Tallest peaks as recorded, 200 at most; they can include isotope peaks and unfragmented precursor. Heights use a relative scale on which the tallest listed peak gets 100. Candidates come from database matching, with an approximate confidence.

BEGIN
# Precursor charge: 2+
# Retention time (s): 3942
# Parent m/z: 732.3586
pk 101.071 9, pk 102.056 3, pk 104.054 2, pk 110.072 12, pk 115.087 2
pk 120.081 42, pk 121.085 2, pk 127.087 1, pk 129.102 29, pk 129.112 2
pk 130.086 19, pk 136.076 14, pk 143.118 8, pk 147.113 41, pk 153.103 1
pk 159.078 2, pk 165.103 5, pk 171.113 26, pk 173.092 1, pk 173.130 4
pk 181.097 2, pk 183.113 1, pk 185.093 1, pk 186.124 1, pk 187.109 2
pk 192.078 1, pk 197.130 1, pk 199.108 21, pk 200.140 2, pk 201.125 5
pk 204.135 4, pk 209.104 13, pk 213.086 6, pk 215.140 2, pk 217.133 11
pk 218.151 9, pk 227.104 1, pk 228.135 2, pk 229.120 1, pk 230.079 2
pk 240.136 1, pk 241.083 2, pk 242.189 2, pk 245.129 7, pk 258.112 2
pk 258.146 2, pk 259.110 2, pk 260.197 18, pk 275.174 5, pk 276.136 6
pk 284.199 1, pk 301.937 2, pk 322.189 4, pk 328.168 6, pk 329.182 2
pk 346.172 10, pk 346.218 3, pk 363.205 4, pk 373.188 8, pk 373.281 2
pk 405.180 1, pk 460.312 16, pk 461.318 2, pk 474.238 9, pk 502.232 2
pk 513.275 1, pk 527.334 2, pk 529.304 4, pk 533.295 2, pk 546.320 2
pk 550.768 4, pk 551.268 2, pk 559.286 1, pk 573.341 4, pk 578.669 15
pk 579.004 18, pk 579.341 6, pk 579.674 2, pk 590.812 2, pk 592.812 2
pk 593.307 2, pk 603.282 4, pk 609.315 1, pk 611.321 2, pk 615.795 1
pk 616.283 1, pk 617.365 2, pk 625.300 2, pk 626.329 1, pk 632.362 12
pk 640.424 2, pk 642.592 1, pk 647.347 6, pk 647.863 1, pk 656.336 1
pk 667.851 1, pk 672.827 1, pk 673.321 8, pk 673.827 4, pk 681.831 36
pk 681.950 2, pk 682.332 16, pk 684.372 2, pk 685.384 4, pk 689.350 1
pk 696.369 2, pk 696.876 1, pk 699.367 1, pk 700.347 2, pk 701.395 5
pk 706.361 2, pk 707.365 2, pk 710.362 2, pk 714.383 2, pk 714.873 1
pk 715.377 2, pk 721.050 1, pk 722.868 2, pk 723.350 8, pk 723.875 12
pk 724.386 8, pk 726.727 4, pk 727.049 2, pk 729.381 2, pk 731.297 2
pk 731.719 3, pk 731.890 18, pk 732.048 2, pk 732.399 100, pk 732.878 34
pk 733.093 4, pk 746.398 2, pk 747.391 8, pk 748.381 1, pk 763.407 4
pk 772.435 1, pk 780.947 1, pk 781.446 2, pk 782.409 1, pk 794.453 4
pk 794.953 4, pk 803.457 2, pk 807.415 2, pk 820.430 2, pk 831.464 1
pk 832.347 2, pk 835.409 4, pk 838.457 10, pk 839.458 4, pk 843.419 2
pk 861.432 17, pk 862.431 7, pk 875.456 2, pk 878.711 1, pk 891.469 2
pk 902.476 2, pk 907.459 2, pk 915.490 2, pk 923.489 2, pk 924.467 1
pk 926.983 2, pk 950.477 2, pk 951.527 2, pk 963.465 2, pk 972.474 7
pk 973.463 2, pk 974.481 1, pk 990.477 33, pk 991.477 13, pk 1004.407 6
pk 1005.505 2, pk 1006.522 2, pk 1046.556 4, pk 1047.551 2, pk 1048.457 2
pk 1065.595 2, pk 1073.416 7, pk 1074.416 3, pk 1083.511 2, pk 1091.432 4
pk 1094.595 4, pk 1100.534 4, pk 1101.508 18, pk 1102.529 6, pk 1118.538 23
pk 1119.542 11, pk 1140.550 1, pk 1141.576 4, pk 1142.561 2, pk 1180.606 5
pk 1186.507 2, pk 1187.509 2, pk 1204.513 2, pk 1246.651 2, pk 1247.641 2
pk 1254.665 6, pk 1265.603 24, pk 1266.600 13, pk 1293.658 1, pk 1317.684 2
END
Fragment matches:
  147.113 y1 +K
  260.197 y2 +L
  373.281 y3 +L
  460.312 y4 +S
  632.362 y6 +GD
  747.391 y7 +D
  861.432 y8 +N
  990.477 y9 +E
  1118.538 y10 +Q
  1265.603 y11 +F
  681.831 y12^2+ +P
  199.108 b2 +TP
  346.172 b3 +F
  474.238 b4 +Q
  603.282 b5 +E
  832.347 b7 +ND
  1004.407 b9 +GD
  1091.432 b10 +S
  1204.513 b11 +L
  129.102 y1-18
  130.086 y1-17
  242.189 y2-18
  729.381 y7-18
  843.419 y8-18
  972.474 y9-18
  1100.534 y10-18
  1101.508 y10-17
  550.768 y10-18^2+
  672.827 y12-18^2+
  673.321 y12-17^2+
  181.097 b2-18
  328.168 b3-18
  1073.416 b10-18
  1186.507 b11-18
  171.113 a2
  723.350 parent-18^2+
  173.130 internal SL-28
  183.113 internal SL-18
  201.125 internal SL
  217.133 internal PF-28
  230.079 internal ND
  245.129 internal PF
  276.136 internal FQ
  373.188 internal PFQ
  405.180 internal FQE
  502.232 internal PFQE
  731.297 internal PFQEND
  101.071 imm. Q
  102.056 imm. E
  120.081 imm. F
  121.085 imm. F iso1
  461.318 y4 iso1
  551.268 y10-18^2+ iso1
  673.827 y12-17^2+ iso1
  682.332 y12^2+ iso1
  862.431 y8 iso1
  991.477 y9 iso1
  1074.416 b10-18 iso1
  1119.542 y10 iso1
  1187.509 b11-18 iso1
  1266.600 y11 iso1
Sequence: TPFQENDGDSLLK (99%)
Molecular formula: C63H98N16O24
Calculated monoisotopic mass: 1462.6940 Da
Mass error: +5.9 ppm
Bonds covered: 11 of 12
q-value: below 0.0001
Neutral mass: 1462.703 Da

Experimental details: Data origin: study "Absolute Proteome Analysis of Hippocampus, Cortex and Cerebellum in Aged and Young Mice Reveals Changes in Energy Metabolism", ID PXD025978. Taxonomy: Mus musculus. Recorded for this sample: strain: C57BL/10J; extract: SDS lysate, MED FASP LysC and trypsin digest. Proteins were digested with trypsin. Fragmentation by HCD; spectra measured on Q Exactive HF.